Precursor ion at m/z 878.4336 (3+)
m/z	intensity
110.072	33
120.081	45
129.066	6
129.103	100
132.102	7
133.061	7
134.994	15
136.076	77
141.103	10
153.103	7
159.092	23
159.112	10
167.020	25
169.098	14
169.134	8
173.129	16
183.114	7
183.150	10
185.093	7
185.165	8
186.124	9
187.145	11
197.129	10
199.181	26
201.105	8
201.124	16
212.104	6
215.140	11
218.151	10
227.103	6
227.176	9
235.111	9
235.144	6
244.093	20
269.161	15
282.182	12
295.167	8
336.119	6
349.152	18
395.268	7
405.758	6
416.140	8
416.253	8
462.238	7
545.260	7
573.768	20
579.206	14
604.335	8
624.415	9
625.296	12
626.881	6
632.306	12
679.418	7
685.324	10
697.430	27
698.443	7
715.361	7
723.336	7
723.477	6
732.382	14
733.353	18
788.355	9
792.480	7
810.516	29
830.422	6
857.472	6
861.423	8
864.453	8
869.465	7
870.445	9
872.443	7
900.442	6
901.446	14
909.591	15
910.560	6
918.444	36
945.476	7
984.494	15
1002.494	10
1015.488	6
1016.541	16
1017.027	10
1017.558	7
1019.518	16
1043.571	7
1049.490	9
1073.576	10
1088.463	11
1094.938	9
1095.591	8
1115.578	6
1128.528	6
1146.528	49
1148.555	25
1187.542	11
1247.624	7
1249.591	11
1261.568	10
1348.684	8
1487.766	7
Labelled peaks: H immonium = 110.072, F immonium = 120.081, y1+ = 132.102, Y immonium = 136.076, a2+ = 159.112, b2-H2O+ = 169.098, y2+ = 269.161, int PAL = 282.182, int YGD = 336.119, int PALI = 395.268, b8++ = 405.758, int GDQD = 416.140, b4+ = 416.253, y10++ = 573.768, y5+ = 632.306, b7-H2O+ = 679.418, b7+ = 697.430, y6+ = 733.353, b8+ = 810.516, y7+ = 861.423, precursor-H2O+++ = 872.443, y8-H2O+ = 900.442, b9+ = 909.591, y8+ = 918.444, y9+ = 1049.490, y10-H2O+ = 1128.528, y10+ = 1146.528, y11+ = 1261.568, b14+ = 1487.766
Candidate: SVKTPALIVYGDQDPMGQTSFEHL - high, 99%
Formula: C117H181N29O38S; Mass error: -2.0 ppm; Explained intensity: 38%; Bond coverage: 13 of 23; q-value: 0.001; Protein match: Putative protein-lysine deacylase ABHD14B (ABHD14B, Q96IU4); Protein positions: 149-172; Species: Homo sapiens; Residues whose order the peaks leave open: S1-T4, P5-L7, Y10-Q13, S20-E22

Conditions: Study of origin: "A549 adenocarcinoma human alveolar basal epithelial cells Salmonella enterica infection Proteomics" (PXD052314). Organisms in this study: Escherichia coli and Homo sapiens. Recorded for this sample: strain: A549; material: cells. Peptides analyzed as is, no protease digest. Tandem mass spectra were obtained on Orbitrap Exploris 480 by means of HCD fragmentation.